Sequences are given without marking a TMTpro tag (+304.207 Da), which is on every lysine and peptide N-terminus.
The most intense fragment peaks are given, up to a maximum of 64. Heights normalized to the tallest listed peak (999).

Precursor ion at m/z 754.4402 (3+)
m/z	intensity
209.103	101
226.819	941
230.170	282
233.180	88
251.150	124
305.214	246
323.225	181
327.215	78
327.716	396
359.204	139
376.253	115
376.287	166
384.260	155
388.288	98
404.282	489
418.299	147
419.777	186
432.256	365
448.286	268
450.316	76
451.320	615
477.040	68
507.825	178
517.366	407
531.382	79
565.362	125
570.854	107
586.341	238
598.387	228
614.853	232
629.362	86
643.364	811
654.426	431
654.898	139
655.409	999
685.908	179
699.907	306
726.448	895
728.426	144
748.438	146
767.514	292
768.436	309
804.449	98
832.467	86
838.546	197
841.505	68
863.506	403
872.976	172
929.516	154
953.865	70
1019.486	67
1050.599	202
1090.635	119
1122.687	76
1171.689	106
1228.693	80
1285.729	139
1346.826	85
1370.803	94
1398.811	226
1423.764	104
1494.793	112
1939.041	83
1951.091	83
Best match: VIHLAGFEGGLHAGFK
Posterior probability: 0.99
Modified residues: only the fixed ones | Elemental formula: C94[13C]14H167N23[15N]4O25 | Calculated mass: 2260.2978 Da | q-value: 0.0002 | Protein: Putative inactivated Zn-dependent peptidase, PMBA ortholog (pmbA, Q6MPA0) | Location: 363-378 | Protein's organism: Bdellovibrio bacteriovorus | Order not shown by the fragments: F7-E8
Annotated peaks: 655.409 -> y3+, 726.448 -> y4+, 643.364 -> b10++, 451.320 -> y1+, 404.282 -> b1+, 654.426 -> b3+, 517.366 -> b2+, 863.506 -> y5+, 327.716 -> b3++, 432.256 -> y5++, 768.436 -> b12++, 699.907 -> b11++, 767.514 -> b4+, 448.286 -> b6++, 305.214 -> cleaved tag, 586.341 -> b8++, 614.853 -> b9++, 598.387 -> y2+, 1398.811 -> b11+, 838.546 -> b5+, 419.777 -> b5++, 872.976 -> y14++, 376.287 -> a1+, 384.260 -> b4++, 929.516 -> y15++, 748.438 -> parent-H2O+++, 1285.729 -> b10+, 251.150 -> int. IH, 1090.635 -> y8+, 1494.793 -> y12+, 1171.689 -> b8+, 1423.764 -> y11+, 209.103 -> int. HA, 804.449 -> y13++, 1370.803 -> a11+, 832.467 -> b14++, 1228.693 -> b9+

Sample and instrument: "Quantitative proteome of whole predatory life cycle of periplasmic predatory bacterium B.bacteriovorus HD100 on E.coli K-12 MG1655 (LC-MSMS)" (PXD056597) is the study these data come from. The sample is from Bdellovibrio bacteriovorus HD100. Sample details: strain: HD100 and K-12 MG1655; material: cell pellet; genotype: wild type; medium: Ca/HEPES buffer. The protein sample was treated with trypsin for digestion. Instrument: Orbitrap Fusion Lumos.